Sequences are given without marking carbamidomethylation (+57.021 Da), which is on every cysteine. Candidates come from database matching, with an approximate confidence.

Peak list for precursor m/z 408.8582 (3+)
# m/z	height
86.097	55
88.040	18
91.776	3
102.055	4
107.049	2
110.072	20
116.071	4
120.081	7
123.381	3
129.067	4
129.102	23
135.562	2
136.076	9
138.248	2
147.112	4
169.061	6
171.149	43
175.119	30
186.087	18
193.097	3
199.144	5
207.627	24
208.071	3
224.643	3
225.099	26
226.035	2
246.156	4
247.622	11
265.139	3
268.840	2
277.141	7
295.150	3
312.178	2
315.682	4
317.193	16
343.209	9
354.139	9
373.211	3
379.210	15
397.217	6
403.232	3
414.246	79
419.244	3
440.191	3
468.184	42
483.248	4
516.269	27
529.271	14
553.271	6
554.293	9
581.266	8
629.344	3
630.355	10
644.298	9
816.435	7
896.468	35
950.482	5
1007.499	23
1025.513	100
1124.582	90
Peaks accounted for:
246.16: y2+ +RA
317.19: y3+ +A
414.25: y4+ +P
207.63: y4++
529.27: y5+ +D
265.14: y5++
644.30: y6+ +D
225.10: b2+ +SH
354.14: b3+ +E
468.18: b4+ +N
581.27: b5+ +I
397.22: y4-NH3+
440.19: a4+
553.27: a5+
86.10: Imm-L/I
88.04: Imm-D
102.06: Imm-E
110.07: Imm-H
Peptide call: SHENIDDPARA, 99%
Mods: none | Chemical formula: C49H77N17O20 | Error: -0.3 ppm | Share of listed intensity explained: 38% | Backbone bonds with an ion: 8 of 10 | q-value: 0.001 | Measured neutral mass: 1223.553 Da | Order not fixed by the main ion series: S1-H2, R10-A11

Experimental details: The sample derives from Arabidopsis thaliana. Sample details: material: seedlings; time: 14 days; extract: anti-GFP co-immunoprecipitate. The sample was digested using trypsin. The measurements were made on Q Exactive. Fragment m/z values are singly charged equivalents where a charge could be assigned, and as recorded otherwise.